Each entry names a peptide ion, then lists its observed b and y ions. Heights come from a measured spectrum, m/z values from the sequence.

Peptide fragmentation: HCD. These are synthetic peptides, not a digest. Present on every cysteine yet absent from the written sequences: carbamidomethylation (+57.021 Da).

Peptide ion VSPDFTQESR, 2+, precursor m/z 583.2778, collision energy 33
175.119: 2.3 y1
187.108: 9.8 b2
262.151: 6.8 y2
310.654: 0.4 y5²⁺
384.188: 0.7 y6²⁺
391.194: 5.0 y3
490.228: 100.0 y8²⁺
519.252: 10.8 y4
533.744: 10.4 y9²⁺
546.256: 0.5 b5
620.300: 19.9 y5
767.368: 31.6 y6
882.395: 26.6 y7
979.448: 28.9 y8
1066.480: 3.7 y9

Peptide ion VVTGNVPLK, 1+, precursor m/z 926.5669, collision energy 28
147.113: 7.5 y1
199.144: 1.9 b2
260.197: 2.6 y2
300.192: 1.8 b3
357.250: 100.0 y3
456.318: 10.4 y4
471.256: 42.3 b5
570.325: 45.3 b6
627.382: 8.5 y6
667.377: 2.1 b7
728.430: 17.1 y7
780.461: 5.4 b8
827.499: 1.6 y8

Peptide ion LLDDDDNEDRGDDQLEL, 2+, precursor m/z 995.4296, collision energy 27
132.102: 8.8 y1
227.175: 62.8 b2
261.145: 25.9 y2
457.229: 16.1 b4
572.256: 21.4 b5
687.276: 17.4 b12²⁺
744.790: 17.3 b13²⁺
808.819: 100.0 b14²⁺
865.361: 32.6 b15²⁺
929.882: 39.3 b16²⁺
930.369: 30.9 b8
1060.491: 20.2 y9
1201.497: 15.7 b10
1303.576: 17.7 y11
1373.545: 18.7 b12
1488.572: 46.4 b13
1533.630: 20.7 y13
1616.631: 56.3 b14
1729.715: 20.8 b15

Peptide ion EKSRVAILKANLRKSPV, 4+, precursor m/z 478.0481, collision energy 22
118.086: 2.8 y1
215.139: 14.5 y2
336.195: 7.5 b6²⁺
375.908: 8.7 y10³⁺
392.737: 6.2 b7²⁺
413.603: 6.0 y11³⁺
442.769: 11.8 y8²⁺
449.279: 14.6 b8²⁺
506.817: 35.7 y9²⁺
522.339: 4.2 y14³⁺
536.674: 7.7 b14³⁺
551.349: 100.0 y15³⁺
563.359: 38.6 y10²⁺
565.684: 23.5 b15³⁺
594.047: 10.8 y16³⁺
619.901: 22.2 y11²⁺
655.419: 7.3 y12²⁺
884.531: 3.8 y8

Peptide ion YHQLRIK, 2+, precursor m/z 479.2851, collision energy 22
147.113: 8.6 y1
260.197: 3.2 y2
301.130: 81.2 b2
349.690: 2.4 b5²⁺
397.753: 56.0 y6²⁺
406.232: 7.2 b6²⁺
416.298: 7.4 y3
429.188: 10.7 b3
529.382: 19.1 y4
657.441: 100.0 y5
698.373: 4.1 b5
794.500: 2.4 y6
811.457: 3.4 b6

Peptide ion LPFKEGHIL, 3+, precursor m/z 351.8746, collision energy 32
132.102: 65.0 y1
211.144: 12.4 b2
245.186: 58.1 y2
382.245: 52.5 y3
405.219: 50.3 b7²⁺
422.240: 35.5 y7²⁺
439.266: 53.8 y4
470.766: 16.9 y8²⁺
568.309: 68.1 y5
809.430: 8.1 b7
843.472: 100.0 y7

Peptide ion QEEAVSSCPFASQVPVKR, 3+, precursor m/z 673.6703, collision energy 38
175.119: 64.3 y1
250.171: 5.4 y4²⁺
258.108: 13.1 b2
303.214: 7.5 y2
387.151: 11.7 b3
402.282: 5.1 y3
458.188: 6.2 b4
499.335: 100.0 y4
516.303: 5.7 y9²⁺
557.257: 6.2 b5
564.830: 17.7 y10²⁺
598.404: 26.8 y5
644.845: 6.7 y11²⁺
688.361: 4.5 y12²⁺
726.462: 24.7 y6
731.877: 4.4 y13²⁺
813.494: 82.9 y7
884.531: 79.9 y8
1031.600: 33.1 y9
1128.652: 97.5 y10

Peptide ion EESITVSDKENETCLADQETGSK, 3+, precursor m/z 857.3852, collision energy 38
147.113: 32.0 y1
234.145: 26.8 y2
259.092: 27.1 b2
291.166: 57.2 y3
346.124: 94.2 b3
392.214: 96.7 y4
521.257: 41.0 y5
560.256: 6.7 b5
649.315: 55.0 y6
764.342: 65.1 y7
835.379: 100.0 y8
948.463: 41.2 y9
1108.494: 27.8 y10
1118.521: 6.7 b10
1209.542: 18.4 y11
1338.584: 9.1 y12

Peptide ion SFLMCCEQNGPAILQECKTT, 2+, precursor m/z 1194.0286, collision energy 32
235.108: 83.6 b2
348.192: 100.0 b3
349.208: 37.3 y3
509.239: 34.7 y4
638.281: 22.5 y5
639.263: 10.9 b5
766.340: 49.1 y6
879.424: 85.9 y7
992.508: 22.9 y8
1217.620: 35.4 y11
1331.662: 13.2 y12

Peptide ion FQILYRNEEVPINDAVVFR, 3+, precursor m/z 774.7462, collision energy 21
276.134: 21.5 b2
322.187: 1.6 y2
389.218: 6.7 b3
421.256: 3.0 y3
502.302: 1.6 b4
515.788: 100.0 y9²⁺
520.324: 3.3 y4
532.780: 3.5 b8²⁺
565.322: 7.5 y10²⁺
591.361: 3.1 y5
597.301: 29.3 b9²⁺
646.835: 24.6 b10²⁺
665.366: 0.9 b5
695.362: 4.6 b11²⁺
706.388: 4.6 y6
751.904: 2.2 b12²⁺
808.925: 1.4 b13²⁺
820.431: 14.7 y7
829.436: 2.0 y14²⁺
901.957: 1.3 b15²⁺
910.968: 5.2 y15²⁺
933.515: 5.1 y8
935.510: 1.3 b7
951.491: 1.4 b16²⁺
967.510: 11.6 y16²⁺
1024.052: 18.9 y17²⁺
1030.568: 57.9 y9
1129.636: 2.6 y10
1193.595: 9.9 b9
1292.663: 33.3 b10

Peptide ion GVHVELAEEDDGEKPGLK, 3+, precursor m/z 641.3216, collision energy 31
147.113: 39.0 y1
157.097: 3.9 b2
260.197: 10.7 y2
271.687: 5.2 y5²⁺
294.156: 82.1 b3
317.218: 8.4 y3
364.719: 43.7 y7²⁺
393.224: 32.6 b4
414.271: 100.0 y4
418.219: 6.5 b8²⁺
422.232: 32.0 y8²⁺
479.746: 23.1 y9²⁺
522.267: 39.9 b5
542.366: 29.2 y5
544.267: 15.9 y10²⁺
608.788: 11.2 y11²⁺
635.351: 53.3 b6
644.307: 14.5 y12²⁺
671.409: 4.8 y6
700.849: 16.7 y13²⁺
706.388: 61.2 b7
728.430: 45.4 y7
765.370: 20.4 y14²⁺
814.904: 17.3 y15²⁺
835.431: 45.6 b8
843.457: 38.7 y8
883.434: 7.0 y16²⁺
958.484: 52.4 y9
964.473: 8.2 b9
1079.500: 4.4 b10
1087.527: 29.3 y10
1194.527: 7.3 b11
1216.569: 13.4 y11
1251.549: 4.8 b12
1287.606: 8.4 y12
1380.591: 5.9 b13

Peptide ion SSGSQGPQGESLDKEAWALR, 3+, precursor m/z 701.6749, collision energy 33
175.071: 13.0 b2
175.119: 8.3 y1
232.093: 5.2 b3
288.203: 2.9 y2
319.125: 6.9 b4
359.240: 8.3 y3
437.251: 3.3 y7²⁺
447.183: 1.3 b5
494.764: 3.3 y8²⁺
504.205: 1.4 b6
545.319: 11.8 y4
551.306: 1.4 y9²⁺
594.822: 10.6 y10²⁺
616.357: 17.8 y5
659.344: 1.4 y11²⁺
687.854: 24.1 y12²⁺
745.399: 17.0 y6
751.884: 5.6 y13²⁺
800.410: 44.9 y14²⁺
828.921: 100.0 y15²⁺
873.494: 16.9 y7
892.950: 5.5 y16²⁺
936.466: 8.1 y17²⁺
964.977: 18.0 y18²⁺
988.521: 15.0 y8
1101.605: 6.8 y9
1188.637: 15.0 y10
1317.680: 3.0 y11
1374.701: 14.1 y12
1502.760: 0.9 y13